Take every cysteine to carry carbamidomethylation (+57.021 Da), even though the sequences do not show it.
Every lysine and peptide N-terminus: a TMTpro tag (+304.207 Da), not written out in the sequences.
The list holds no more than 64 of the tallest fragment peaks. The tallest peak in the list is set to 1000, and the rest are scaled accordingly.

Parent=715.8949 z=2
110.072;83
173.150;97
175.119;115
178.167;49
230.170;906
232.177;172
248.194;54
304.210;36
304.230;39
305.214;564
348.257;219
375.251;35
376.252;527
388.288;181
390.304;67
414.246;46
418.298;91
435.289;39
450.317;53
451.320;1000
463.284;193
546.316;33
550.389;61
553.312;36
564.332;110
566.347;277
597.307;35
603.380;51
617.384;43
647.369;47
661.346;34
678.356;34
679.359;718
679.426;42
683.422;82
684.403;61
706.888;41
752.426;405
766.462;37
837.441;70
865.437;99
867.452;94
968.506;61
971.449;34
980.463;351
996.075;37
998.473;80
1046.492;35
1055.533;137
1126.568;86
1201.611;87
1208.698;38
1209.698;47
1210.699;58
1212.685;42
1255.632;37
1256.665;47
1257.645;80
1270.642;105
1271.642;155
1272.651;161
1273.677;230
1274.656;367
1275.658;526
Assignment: ASTDWDK (0.99)
Modifications: only the fixed ones | Matched intensity: 51% | Bonds covered: 6 of 6 | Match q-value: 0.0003 | Measured neutral mass: 1429.775 Da
What each peak is:
110.072;83 none
173.150;97 none
175.119;115 none
178.167;49 none
230.170;906 none
232.177;172 none
248.194;54 none
304.210;36 none
304.230;39 none
305.214;564 intact tag
348.257;219 a(1)
375.251;35 none
376.252;527 b(1)
388.288;181 none
390.304;67 none
414.246;46 none
418.298;91 none
435.289;39 a(2)
450.317;53 none
451.320;1000 y(1)
463.284;193 b(2)
546.316;33 b(3)-H2O
550.389;61 none
553.312;36 none
564.332;110 b(3)
566.347;277 y(2)
597.307;35 none
603.380;51 none
617.384;43 none
647.369;47 none
661.346;34 b(4)-H2O
678.356;34 none
679.359;718 b(4)
679.426;42 none
683.422;82 none
684.403;61 none
706.888;41 precursor-H2O²⁺
752.426;405 y(3)
766.462;37 none
837.441;70 a(5)
865.437;99 b(5)
867.452;94 y(4)
968.506;61 y(5)
971.449;34 none
980.463;351 b(6)
996.075;37 none
998.473;80 none
1046.492;35 none
1055.533;137 y(6)
1126.568;86 none
1201.611;87 none
1208.698;38 none
1209.698;47 none
1210.699;58 none
1212.685;42 none
1255.632;37 none
1256.665;47 none
1257.645;80 none
1270.642;105 none
1271.642;155 none
1272.651;161 none
1273.677;230 none
1274.656;367 none
1275.658;526 none

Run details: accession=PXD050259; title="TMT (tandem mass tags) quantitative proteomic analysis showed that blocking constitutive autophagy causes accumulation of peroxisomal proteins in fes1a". Species: Arabidopsis thaliana. Sample conditions: material: seedlings; medium: MS solid medium. Peptides were generated by digestion with trypsin. Precursors were fragmented using HCD; instrument: Q Exactive HF.